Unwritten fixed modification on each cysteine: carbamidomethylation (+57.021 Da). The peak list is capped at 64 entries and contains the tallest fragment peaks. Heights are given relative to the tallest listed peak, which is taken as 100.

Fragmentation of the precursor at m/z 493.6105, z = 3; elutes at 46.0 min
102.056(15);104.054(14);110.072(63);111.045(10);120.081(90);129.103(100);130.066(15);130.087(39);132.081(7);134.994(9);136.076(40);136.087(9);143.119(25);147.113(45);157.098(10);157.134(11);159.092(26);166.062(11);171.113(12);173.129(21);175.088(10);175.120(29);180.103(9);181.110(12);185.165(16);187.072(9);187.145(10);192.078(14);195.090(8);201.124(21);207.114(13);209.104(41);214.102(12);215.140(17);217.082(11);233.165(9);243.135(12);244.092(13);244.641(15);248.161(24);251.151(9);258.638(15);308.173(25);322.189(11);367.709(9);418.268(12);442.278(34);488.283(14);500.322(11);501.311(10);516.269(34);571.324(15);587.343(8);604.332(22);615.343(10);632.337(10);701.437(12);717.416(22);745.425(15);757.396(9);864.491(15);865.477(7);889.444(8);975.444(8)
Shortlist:
1. AHLGHVFLGEGLTK (very strong)
PTMs: none
Elemental formula: C68H107N19O18
Calculated monoisotopic mass: 1477.8041 Da
Precursor mass error: +3.7 ppm
Observed mass: 1477.810 Da
Residues the ladder does not order: A1-H2, G4-H5, G9-E10, G11-L12
Marked peaks:
ion	m/z
E immonium	102.06
H immonium	110.07
F immonium	120.08
y1-H2O	129.10
y1-NH3	130.09
int(LG-CO)	143.12
y1	147.11
int(LG)	171.11
a2	181.11
int(GE)	187.07
int(LT-CO)	187.15
int(GH)	195.09
y4-NH3++	201.12
b2	209.10
int(LT)	215.14
int(GEG)	244.09
y2	248.16
int(HL)	251.15
b5++	258.64
b6++	308.17
b3	322.19
y4	418.27
b5	516.27
a6	587.34
y6	604.33
b6	615.34
y7	717.42
y8	864.49

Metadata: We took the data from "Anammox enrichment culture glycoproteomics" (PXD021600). Organisms in this study: Candidatus Kuenenia stuttgartensis and Candidatus Brocadia sapporoensis. Conditions of this sample: material: enrichment culture biomass. The digesting enzyme was trypsin. Instrument used: Q Exactive. Fragmentation used: HCD.